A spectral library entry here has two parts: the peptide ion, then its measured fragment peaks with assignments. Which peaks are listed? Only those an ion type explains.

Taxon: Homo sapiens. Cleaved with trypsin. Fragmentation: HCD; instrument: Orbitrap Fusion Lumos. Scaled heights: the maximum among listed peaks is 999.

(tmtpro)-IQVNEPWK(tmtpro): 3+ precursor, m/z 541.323
> 159.092 / 63 (immonium W)
> 214.118 / 51 (internal VN)
> 226.082 / 70 (internal NE-18)
> 244.093 / 65 (internal NE)
> 256.144 / 86 (internal PW-28)
> 284.139 / 64 (internal PW)
> 305.215 / 105 (whole tag)
> 310.690 / 70 (y2-17^2)
> 367.730 / 264 (y3^2)
> 390.304 / 67 (a1)
> 418.299 / 392 (b1)
> 451.320 / 999 (y1)
> 546.358 / 641 (b2)
> 617.431 / 50 (a3)
> 637.400 / 486 (y2)
> 645.426 / 262 (b3)
> 734.452 / 433 (y3)
> 759.469 / 176 (b4)
> 860.516 / 70 (a5)
> 871.484 / 54 (b5-17)
> 888.511 / 217 (b5)
Certainty: 99%